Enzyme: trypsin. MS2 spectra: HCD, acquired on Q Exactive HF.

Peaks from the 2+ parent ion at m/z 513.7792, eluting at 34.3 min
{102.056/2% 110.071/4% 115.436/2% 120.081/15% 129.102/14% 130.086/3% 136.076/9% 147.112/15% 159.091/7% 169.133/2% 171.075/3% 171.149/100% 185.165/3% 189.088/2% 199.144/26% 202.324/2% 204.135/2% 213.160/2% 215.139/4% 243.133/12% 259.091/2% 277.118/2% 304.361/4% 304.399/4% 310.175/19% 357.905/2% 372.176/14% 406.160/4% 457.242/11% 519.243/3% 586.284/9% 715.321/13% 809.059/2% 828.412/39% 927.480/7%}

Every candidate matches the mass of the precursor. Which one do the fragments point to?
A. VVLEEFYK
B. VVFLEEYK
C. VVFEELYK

A fits best. The b and y ion matches total 8 for A, 5 for B and 5 for C.

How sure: near certain
Ions assigned: {"102.056": "E immonium", "120.081": "F immonium", "129.102": "y1-H2O", "130.086": "y1-NH3", "136.076": "Y immonium", "147.112": "y1", "171.149": "a2", "185.165": "int. VL-CO", "199.144": "b2", "213.160": "int. VL", "215.139": "int. LE-CO", "243.133": "int. LE", "259.091": "int. EE", "277.118": "int. EF", "310.175": "y2", "372.176": "int. LEE", "406.160": "int. EEF", "457.242": "y3", "519.243": "int. LEEF", "586.284": "y4", "715.321": "y5", "828.412": "y6", "927.480": "y7"}